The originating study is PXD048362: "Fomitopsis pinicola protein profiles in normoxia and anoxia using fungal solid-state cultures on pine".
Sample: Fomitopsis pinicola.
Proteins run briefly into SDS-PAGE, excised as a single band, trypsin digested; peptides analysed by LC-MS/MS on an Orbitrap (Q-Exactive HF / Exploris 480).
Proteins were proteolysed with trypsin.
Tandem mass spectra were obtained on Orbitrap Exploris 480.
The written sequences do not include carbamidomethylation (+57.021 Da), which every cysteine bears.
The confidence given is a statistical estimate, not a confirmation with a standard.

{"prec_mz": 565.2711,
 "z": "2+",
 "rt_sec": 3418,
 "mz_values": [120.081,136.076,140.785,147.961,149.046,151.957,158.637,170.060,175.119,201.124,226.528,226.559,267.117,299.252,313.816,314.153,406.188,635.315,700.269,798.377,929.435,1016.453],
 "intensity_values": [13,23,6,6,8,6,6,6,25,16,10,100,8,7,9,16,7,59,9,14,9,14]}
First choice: LSMYPSFER 99%
Modifications: none
Molecular formula: C51H76N12O15S
Calculated mass: 1128.5274 Da
Share of listed intensity explained: 47%
Cleavages seen: 5 of 8
Observed mass: 1128.528 Da
Order taken from the database: P5-E8
Peak assignments: 120.08: imm(F), 136.08: imm(Y), 175.12: y1, 201.12: b2, 314.15: b3-H2O, 635.32: y5, 798.38: y6, 1016.45: y8